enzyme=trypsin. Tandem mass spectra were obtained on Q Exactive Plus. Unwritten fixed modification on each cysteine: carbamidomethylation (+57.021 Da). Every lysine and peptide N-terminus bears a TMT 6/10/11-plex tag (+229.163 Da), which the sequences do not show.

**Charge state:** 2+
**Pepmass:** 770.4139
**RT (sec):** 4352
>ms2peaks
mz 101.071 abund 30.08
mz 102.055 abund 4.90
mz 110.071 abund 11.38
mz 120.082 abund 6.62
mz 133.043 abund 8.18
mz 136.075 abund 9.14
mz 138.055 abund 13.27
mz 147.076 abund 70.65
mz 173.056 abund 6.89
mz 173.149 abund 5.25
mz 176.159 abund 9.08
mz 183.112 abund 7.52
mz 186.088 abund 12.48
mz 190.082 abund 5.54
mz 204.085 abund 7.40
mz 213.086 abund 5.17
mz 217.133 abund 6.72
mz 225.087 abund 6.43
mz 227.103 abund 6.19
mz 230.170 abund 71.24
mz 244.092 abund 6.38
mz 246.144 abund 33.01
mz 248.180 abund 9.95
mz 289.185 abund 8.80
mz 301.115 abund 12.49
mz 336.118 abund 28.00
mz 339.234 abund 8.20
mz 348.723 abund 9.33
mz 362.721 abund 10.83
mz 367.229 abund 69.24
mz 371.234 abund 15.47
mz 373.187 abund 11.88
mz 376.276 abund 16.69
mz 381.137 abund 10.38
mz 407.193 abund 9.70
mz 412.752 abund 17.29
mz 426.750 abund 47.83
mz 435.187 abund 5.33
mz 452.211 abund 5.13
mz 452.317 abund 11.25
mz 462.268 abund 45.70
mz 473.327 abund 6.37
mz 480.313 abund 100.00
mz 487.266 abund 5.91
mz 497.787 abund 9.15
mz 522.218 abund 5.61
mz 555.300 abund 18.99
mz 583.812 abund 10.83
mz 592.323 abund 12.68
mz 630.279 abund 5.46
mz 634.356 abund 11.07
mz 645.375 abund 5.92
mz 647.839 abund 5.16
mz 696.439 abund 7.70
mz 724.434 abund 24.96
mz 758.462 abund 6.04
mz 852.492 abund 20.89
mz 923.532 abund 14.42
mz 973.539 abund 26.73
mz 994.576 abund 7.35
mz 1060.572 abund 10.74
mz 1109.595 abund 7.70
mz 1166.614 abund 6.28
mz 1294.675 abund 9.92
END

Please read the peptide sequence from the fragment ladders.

In neutral form, the 2+ precursor at m/z 770.4139 has a mass of 1538.813 Da.

The b series is read from the N-terminus and starts from a proton (1.007):
b1 367.229: +366.222 = H with the terminal +229.16
b2 480.313: +113.084 = L/I
b4 724.434: +244.121 = maybe F + P, or L/I + M; order not shown
b5 852.492: +128.058 = Q
b6 923.532: +71.040 = A
b7 994.576: +71.044 = A
b8 1109.595: +115.019 = D
b9 1166.614: +57.019 = G
b10 1294.675: +128.061 = Q
From the last b ion to the whole peptide (MH+, less water): 227.13 = maybe A + R, or L/I + N, or Q + V; order not shown

What the steps support is HL<gap 244.121>QAADGQ<gap 227.13>; they leave the rest open. Any L could be I.

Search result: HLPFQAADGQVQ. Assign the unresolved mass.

244.121 = PF (calculated 244.121)
227.13 = VQ (calculated 227.127)
Calculated mass 1538.804 Da; observed 1538.813 Da.

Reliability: 0.99
Ions assigned: 480.313 is b2 | 230.170 is tag ion | 147.076 is y1 | 367.229 is b1 | 462.268 is b6 2+ | 246.144 is y2 | 101.071 is imm. Q | 724.434 is b4 | 852.492 is b5 | 555.300 is b8 2+ | 923.532 is b6 | 301.115 is internal-DGQ | 186.088 is internal-GQ | 373.187 is internal-PFQ | 110.071 is imm. H | 452.317 is a2 | 583.812 is b9 2+ | 1294.675 is b10 | 497.787 is b7 2+ | 339.234 is a1 | 1109.595 is b8 | 696.439 is a4 | 994.576 is b7 | 173.056 is internal-DG | 120.082 is imm. F | 244.092 is internal-ADG | 1166.614 is b9 | 647.839 is b10 2+